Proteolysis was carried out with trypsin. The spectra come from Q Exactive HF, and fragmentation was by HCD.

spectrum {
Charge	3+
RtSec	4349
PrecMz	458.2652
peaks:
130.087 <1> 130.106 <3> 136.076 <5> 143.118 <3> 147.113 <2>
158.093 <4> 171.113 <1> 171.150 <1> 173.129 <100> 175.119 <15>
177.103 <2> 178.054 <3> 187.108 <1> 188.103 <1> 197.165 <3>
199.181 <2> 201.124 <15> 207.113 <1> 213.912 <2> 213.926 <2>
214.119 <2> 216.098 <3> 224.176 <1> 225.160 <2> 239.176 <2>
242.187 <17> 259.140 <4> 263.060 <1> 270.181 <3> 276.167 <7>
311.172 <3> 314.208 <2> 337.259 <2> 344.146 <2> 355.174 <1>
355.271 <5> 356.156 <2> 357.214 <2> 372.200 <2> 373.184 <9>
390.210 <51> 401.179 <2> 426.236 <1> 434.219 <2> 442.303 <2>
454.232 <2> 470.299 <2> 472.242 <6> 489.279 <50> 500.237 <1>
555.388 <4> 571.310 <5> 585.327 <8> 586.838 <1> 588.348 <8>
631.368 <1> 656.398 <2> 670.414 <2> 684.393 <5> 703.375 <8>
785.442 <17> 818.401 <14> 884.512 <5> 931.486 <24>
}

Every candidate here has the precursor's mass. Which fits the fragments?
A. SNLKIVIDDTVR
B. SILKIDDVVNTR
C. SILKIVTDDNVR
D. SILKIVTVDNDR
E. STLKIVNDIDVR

SILKIDDVVNTR, option B. Matches (b and y ions) = 1 for A, 16 for B, 8 for C, 8 for D and 1 for E.

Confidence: 99%
Identified fragments:
| m/z | ion |
|---|---|
| 158.093 | y1-NH3 |
| 173.129 | a2 |
| 175.119 | y1 |
| 188.103 | internal NT-CO |
| 201.124 | b2 |
| 214.119 | internal VN |
| 216.098 | internal NT |
| 242.187 | internal LK |
| 259.140 | y2-NH3 |
| 276.167 | y2 |
| 314.208 | b3 |
| 344.146 | internal IDD |
| 355.271 | internal ILK |
| 357.214 | internal KID |
| 372.200 | y3-H2O |
| 373.184 | y3-NH3 |
| 390.210 | y3 |
| 442.303 | b4 |
| 470.299 | internal LKID |
| 472.242 | internal KIDD |
| 489.279 | y4 |
| 555.388 | b5 |
| 586.838 | y10++ |
| 588.348 | y5 |
| 670.414 | b6 |
| 703.375 | y6 |
| 785.442 | b7 |
| 818.401 | y7 |
| 884.512 | b8 |
| 931.486 | y8 |